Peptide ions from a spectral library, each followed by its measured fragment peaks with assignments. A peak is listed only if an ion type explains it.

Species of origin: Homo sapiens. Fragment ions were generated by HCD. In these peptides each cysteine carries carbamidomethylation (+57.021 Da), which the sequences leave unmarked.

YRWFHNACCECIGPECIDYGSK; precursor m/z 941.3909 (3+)
110.071 = 11 = immonium H
129.102 = 16 = y1-H2O
133.043 = 16 = immonium C(cam)
136.075 = 9 = immonium Y
147.113 = 11 = y1
234.144 = 9 = y2
291.165 = 21 = y3
303.145 = 10 = b2-NH3
320.171 = 11 = b2
450.109 = 10 = CCE internal
452.713 = 27 = b6^2
454.228 = 42 = y4
488.232 = 19 = b7^2
534.736 = 16 = y9^2
568.247 = 12 = b8^2
569.255 = 24 = y5
648.262 = 10 = b9^2
653.319 = 19 = b4
712.783 = 30 = b10^2
784.285 = 10 = b11-NH3^2
790.378 = 31 = b5
792.798 = 52 = b11^2
835.340 = 15 = y14-H2O^2
842.370 = 18 = y7
849.341 = 12 = b12^2
877.852 = 15 = b13^2
904.425 = 12 = b6
975.455 = 16 = b7
1068.463 = 42 = y9
1125.485 = 100 = y10
1135.484 = 9 = b8
1238.571 = 18 = y11
1398.603 = 12 = y12
Conf.: 99%

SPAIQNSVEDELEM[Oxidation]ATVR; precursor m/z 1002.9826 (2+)
157.097 = 14 = a2
169.097 = 7 = PA internal
175.119 = 12 = y1
185.092 = 24 = b2
238.118 = 11 = b3-H2O
256.129 = 100 = b3
341.218 = 36 = a4
351.202 = 7 = b4-H2O
369.213 = 37 = b4
375.235 = 11 = y3
410.241 = 8 = PAIQ internal
446.272 = 13 = y4
479.262 = 8 = b5-H2O
497.272 = 22 = b5
593.306 = 19 = y5
594.292 = 10 = b6-NH3
611.316 = 12 = b6
698.345 = 9 = b7
722.350 = 15 = y6
779.404 = 7 = b8-H2O
835.433 = 13 = y7
900.482 = 8 = y8-CH4SO
959.466 = 7 = y17^2
964.476 = 16 = y8
970.982 = 11 = precursor-CH4SO^2
994.471 = 14 = precursor-NH3^2
1015.505 = 10 = y9-CH4SO
1079.502 = 24 = y9
1144.547 = 17 = y10-CH4SO
1208.546 = 48 = y10
1243.615 = 10 = y11-CH4SO
1307.615 = 21 = y11
1330.654 = 14 = y12-CH4SO
1394.647 = 29 = y12
1444.695 = 17 = y13-CH4SO
1508.690 = 39 = y13
1572.746 = 12 = y14-CH4SO
1619.729 = 17 = y14-NH3
1636.749 = 26 = y14
Conf.: 99%